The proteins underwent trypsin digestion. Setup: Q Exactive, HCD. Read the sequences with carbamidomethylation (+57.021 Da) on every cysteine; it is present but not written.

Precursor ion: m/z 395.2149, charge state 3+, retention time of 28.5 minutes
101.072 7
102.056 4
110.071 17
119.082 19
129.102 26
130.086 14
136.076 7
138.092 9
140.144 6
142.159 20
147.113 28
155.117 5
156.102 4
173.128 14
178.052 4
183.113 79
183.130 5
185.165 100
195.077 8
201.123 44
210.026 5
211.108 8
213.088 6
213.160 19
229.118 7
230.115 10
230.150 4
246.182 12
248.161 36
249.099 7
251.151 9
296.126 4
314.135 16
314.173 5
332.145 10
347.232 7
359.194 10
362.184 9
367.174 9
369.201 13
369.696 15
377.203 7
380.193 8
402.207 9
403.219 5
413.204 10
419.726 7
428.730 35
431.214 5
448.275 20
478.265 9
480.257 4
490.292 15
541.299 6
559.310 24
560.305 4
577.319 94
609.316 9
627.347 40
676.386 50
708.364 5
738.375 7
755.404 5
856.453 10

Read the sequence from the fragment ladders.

Precursor m/z 395.2149, charge 3+, neutral mass 1182.623 Da.

Reading from the C-terminal end, the y series starts at water plus a proton (19.018):
y1 147.113: +128.095 = K
y2 248.161: +101.048 = T
y3 377.203: +129.042 = E
y4 490.292: +113.089 = L/I
y5 627.347: +137.055 = H
y6 755.404: +128.057 = Q
y7 856.453: +101.049 = T
Difference between MH+ and the last y ion: 327.18 = a stretch of undetermined residues

Reading, N- to C-terminus: {327.18}TQHLETK (unresolved stretches are given as masses). Each L may be isoleucine.

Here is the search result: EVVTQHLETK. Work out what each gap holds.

327.18: EVV, 327.179 by calculation
Peptide mass: 1182.624 Da (calculated).

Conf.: confident, 99%
Fragment assignments:
* 147.113 = y1 +K
* 248.161 = y2 +T
* 377.203 = y3 +E
* 490.292 = y4 +L
* 627.347 = y5 +H
* 314.173 = y5++
* 755.404 = y6 +Q
* 856.453 = y7 +T
* 428.730 = y7++
* 478.265 = y8++ +V
* 229.118 = b2 +EV
* 129.102 = y1-H2O
* 130.086 = y1-NH3
* 230.150 = y2-H2O
* 359.194 = y3-H2O
* 738.375 = y6-NH3
* 369.201 = y6-H2O++
* 369.696 = y6-NH3++
* 419.726 = y7-H2O++
* 211.108 = b2-H2O
* 102.056 = a1
* 201.123 = a2
* 362.184 = internal-HLE-H2O
* 367.174 = internal-TQH
* 380.193 = internal-HLE
* 480.257 = internal-TQHL
* 101.072 = imm Q
* 110.071 = imm H